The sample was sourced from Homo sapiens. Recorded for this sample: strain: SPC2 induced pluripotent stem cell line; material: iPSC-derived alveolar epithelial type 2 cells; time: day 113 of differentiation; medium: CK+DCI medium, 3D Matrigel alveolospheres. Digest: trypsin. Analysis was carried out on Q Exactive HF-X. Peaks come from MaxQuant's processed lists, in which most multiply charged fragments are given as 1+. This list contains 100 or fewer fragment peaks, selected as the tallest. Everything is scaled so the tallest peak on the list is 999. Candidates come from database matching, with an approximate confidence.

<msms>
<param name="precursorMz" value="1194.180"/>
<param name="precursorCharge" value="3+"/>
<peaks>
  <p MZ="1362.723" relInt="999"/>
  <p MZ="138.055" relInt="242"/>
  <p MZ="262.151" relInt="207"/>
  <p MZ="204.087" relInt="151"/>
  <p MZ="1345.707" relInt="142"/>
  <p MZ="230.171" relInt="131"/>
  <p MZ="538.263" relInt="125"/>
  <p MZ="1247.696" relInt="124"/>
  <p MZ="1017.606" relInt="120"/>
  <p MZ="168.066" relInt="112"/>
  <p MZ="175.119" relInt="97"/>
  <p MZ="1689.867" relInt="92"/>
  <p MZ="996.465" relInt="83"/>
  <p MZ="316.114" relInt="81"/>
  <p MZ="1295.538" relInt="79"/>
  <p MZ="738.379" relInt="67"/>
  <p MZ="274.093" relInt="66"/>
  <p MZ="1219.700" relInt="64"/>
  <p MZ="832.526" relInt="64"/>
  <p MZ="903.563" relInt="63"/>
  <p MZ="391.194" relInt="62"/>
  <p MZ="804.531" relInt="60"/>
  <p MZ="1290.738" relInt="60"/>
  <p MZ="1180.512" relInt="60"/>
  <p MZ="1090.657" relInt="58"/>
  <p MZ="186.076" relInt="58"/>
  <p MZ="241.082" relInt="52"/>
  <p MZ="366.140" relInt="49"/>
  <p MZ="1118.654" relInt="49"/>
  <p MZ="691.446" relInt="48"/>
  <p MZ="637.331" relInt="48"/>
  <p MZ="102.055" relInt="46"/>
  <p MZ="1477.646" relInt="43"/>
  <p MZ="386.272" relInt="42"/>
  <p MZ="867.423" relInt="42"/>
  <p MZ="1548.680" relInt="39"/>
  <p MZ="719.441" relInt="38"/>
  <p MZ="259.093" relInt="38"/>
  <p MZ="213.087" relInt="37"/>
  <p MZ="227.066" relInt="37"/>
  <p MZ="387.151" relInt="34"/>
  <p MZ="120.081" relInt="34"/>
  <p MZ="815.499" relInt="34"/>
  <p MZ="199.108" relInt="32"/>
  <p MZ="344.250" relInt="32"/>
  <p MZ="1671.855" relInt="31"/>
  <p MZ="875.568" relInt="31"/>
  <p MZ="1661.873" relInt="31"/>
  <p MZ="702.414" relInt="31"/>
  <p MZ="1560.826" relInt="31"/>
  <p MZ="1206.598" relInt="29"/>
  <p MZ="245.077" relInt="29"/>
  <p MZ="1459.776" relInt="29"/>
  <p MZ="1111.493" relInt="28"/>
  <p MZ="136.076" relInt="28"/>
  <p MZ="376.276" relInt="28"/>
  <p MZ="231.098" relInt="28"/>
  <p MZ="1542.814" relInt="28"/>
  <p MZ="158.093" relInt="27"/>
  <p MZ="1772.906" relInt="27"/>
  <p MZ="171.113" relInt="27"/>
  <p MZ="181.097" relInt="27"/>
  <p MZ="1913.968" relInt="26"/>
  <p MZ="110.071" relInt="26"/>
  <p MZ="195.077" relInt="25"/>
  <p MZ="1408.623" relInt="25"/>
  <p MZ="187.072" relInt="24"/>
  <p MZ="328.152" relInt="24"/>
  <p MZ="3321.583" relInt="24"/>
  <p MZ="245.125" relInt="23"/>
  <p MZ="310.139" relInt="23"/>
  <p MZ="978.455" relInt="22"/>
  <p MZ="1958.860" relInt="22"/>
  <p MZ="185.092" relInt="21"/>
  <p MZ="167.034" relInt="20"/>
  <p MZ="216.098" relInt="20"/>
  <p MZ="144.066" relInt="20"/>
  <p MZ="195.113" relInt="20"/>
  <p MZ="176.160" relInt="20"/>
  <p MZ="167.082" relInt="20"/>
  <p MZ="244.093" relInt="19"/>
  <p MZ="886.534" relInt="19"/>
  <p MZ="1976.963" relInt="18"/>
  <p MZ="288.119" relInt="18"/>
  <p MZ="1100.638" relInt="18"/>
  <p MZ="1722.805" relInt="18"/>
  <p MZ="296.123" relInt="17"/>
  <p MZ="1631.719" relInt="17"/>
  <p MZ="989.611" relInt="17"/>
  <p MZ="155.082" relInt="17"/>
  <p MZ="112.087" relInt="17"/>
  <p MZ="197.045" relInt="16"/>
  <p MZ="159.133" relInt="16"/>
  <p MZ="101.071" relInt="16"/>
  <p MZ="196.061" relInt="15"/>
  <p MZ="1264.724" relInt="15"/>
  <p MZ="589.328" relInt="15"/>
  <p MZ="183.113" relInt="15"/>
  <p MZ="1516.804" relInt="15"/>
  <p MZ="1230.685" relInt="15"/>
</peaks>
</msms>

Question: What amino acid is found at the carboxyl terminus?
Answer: The residue is arginine (R).

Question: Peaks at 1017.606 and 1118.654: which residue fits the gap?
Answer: Taking the difference yields 101.048, in agreement with threonine (T), residue mass 101.048.

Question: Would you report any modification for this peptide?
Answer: Yes, report a TMT 6/10/11-plex tag on the N-terminus, oxidation on M14, phosphorylation on S16 and phosphorylation on S19.

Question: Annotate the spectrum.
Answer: 102.055 -> immonium E, 112.087 -> immonium R-NH3, 120.081 -> immonium F, 136.076 -> immonium Y, 158.093 -> y1-NH3, 171.113 -> int GL, 175.119 -> y1, 181.097 -> int PT-H2O, 185.092 -> int DP-CO, 199.108 -> int PT, 213.087 -> int DP, 216.098 -> int NT, 227.066 -> int ED-H2O, 230.171 -> cleaved tag, 231.098 -> int TE, 241.082 -> int EE-H2O, 245.077 -> int ED, 245.125 -> y2-NH3, 259.093 -> int EE, 262.151 -> y2, 310.139 -> int PTE-H2O, 328.152 -> int PTE, 386.272 -> b1, 391.194 -> y3, 538.263 -> y4, 589.328 -> b3-NH3, 637.331 -> y5, 691.446 -> a4, 702.414 -> b4-NH3, 719.441 -> b4, 738.379 -> y6, 804.531 -> a5, 815.499 -> b5-NH3, 832.526 -> b5, 867.423 -> y7, 875.568 -> a6, 886.534 -> b6-NH3, 903.563 -> b6, 978.455 -> y8-H2O, 989.611 -> a7, 996.465 -> y8, 1017.606 -> b7, 1090.657 -> a8, 1100.638 -> b8-H2O, 1111.493 -> y9, 1118.654 -> b8, 1180.512 -> y10-H3PO4, 1219.700 -> a9, 1247.696 -> b9, 1295.538 -> y11-H3PO4, 1345.707 -> b10-NH3, 1362.723 -> b10, 1408.623 -> y12-H3PO4, 1459.776 -> b11, 1542.814 -> b12-H2O, 1560.826 -> b12, 1661.873 -> a13, 1671.855 -> b13-H2O, 1689.867 -> b13, 1772.906 -> b14-CH4SO, 1976.963 -> b16-H3PO4

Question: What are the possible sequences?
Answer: (tmt)-RYGLLANTEDPTEM(ox)AS(ph)LDS(ph)DEETVFESR (0.98)

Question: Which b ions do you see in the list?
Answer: b1, b4, b5, b6, b7, b8, b9, b10, b11, b12 and b13.

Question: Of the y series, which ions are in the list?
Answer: y1, y2, y3, y4, y5, y6, y7, y8 and y9.